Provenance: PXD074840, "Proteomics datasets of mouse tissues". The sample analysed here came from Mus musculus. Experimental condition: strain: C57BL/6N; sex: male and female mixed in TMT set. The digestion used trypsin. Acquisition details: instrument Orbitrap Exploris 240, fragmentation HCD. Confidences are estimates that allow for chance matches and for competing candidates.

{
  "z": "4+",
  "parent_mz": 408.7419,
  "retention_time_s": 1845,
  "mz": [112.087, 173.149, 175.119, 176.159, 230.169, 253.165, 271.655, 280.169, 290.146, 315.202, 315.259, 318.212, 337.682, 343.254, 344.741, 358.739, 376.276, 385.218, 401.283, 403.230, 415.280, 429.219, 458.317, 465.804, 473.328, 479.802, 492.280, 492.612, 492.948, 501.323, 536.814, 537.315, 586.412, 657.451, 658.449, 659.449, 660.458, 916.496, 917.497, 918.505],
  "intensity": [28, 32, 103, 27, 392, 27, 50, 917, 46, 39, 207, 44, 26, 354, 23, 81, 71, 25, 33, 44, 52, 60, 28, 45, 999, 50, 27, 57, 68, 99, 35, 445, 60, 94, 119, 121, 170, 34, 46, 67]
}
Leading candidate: (tmt)-K(tmt)ELEDLRDR
ID confidence: 99%
Formula: C64[13C]8H124N18[15N]2O22
Precursor mass error: -1.4 ppm
Bond coverage: 6 of 8
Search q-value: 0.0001
From protein: Apolipoprotein A-IV (Apoa4, P06728)
Measured neutral mass: 1630.938 Da
Identified fragments: 112.087 R-17 immonium; 175.119 y1; 230.169 tag ion; 271.655 y4-17^2; 280.169 y4^2; 290.146 y2; 337.682 y5^2; 358.739 b2^2; 385.218 int. DLR; 415.280 b3^2; 429.219 y3-17; 479.802 b4^2; 537.315 b5^2